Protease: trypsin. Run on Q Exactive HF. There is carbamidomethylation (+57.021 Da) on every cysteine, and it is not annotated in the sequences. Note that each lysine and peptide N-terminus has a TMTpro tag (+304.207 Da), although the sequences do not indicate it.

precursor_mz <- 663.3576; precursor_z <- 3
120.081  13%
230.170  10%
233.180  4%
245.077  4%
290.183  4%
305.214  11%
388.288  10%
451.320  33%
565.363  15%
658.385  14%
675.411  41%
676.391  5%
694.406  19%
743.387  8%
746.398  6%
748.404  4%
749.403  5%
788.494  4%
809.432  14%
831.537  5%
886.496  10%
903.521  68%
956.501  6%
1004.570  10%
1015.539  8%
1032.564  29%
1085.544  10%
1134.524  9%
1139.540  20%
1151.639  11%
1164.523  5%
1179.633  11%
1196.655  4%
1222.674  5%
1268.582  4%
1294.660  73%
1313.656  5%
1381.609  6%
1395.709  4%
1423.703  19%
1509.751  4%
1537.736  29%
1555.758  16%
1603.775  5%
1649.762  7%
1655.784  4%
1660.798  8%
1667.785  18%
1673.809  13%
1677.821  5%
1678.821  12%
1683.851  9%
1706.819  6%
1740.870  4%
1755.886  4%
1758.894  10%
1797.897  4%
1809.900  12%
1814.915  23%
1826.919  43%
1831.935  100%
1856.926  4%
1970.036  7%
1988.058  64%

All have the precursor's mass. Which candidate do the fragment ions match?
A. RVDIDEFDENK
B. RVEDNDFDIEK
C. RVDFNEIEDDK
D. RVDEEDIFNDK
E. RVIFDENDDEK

Best fit: A
Per candidate, the matched b and y ions number 15 for A, 2 for B, 4 for C, 4 for D and 2 for E.

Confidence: 99%
Fragment ions:
120.08 → F immonium
245.08 → DE internal
305.21 → whole tag
451.32 → y1
565.36 → y2
658.39 → b3-NH3
675.41 → b3
676.39 → y3-H2O
694.41 → y3
788.49 → b4
809.43 → y4
886.50 → b5-NH3
903.52 → b5
956.50 → y5
1004.57 → a6
1015.54 → b6-NH3
1032.56 → b6
1085.54 → y6
1151.64 → a7
1179.63 → b7
1294.66 → b8
1313.66 → y8
1395.71 → a9
1423.70 → b9
1509.75 → y10-H2O
1537.74 → b10
1988.06 → precursor